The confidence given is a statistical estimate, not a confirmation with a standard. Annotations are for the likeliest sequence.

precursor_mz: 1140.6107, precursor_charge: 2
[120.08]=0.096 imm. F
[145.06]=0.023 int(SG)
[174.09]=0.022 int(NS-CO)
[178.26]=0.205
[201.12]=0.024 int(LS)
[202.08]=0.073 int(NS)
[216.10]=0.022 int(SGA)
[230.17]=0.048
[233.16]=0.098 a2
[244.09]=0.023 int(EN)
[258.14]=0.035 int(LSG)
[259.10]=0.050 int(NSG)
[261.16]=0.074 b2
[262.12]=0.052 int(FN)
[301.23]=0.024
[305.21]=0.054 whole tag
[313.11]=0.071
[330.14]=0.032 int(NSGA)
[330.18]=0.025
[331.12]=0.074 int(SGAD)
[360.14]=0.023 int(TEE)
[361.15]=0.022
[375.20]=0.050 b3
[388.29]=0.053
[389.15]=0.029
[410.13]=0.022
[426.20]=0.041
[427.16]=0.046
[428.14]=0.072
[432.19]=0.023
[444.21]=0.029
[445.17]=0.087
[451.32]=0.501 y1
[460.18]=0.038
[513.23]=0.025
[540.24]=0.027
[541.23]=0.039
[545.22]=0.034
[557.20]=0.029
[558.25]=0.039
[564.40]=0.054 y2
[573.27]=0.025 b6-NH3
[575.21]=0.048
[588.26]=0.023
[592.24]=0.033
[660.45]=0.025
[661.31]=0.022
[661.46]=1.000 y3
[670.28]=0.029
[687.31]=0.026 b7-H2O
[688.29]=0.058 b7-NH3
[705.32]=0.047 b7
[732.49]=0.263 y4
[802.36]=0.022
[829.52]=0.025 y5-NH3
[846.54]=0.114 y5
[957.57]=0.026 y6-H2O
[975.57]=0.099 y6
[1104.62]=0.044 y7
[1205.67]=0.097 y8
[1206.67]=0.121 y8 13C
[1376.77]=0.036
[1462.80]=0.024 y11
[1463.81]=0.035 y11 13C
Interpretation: IFNSGADLSGITEENAPLK(+304.21), 0.99
Mods: a TMTpro tag on K19 | Molecular formula: C94[13C]7H163N23[15N]2O34 | Calculated monoisotopic mass: 2279.1970 Da | Intensity explained: 73% | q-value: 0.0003 | Protein: Alpha-1-antitrypsin 1-5 (Serpina1e, Q00898) | Location: 329-347 | Residues the ladder does not order: I1-F2, S4-D7, S9-I11

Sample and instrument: The sample is from Mus musculus. The sample: material: heart. Proteins were proteolysed with trypsin. Measured on Orbitrap Fusion Lumos (HCD).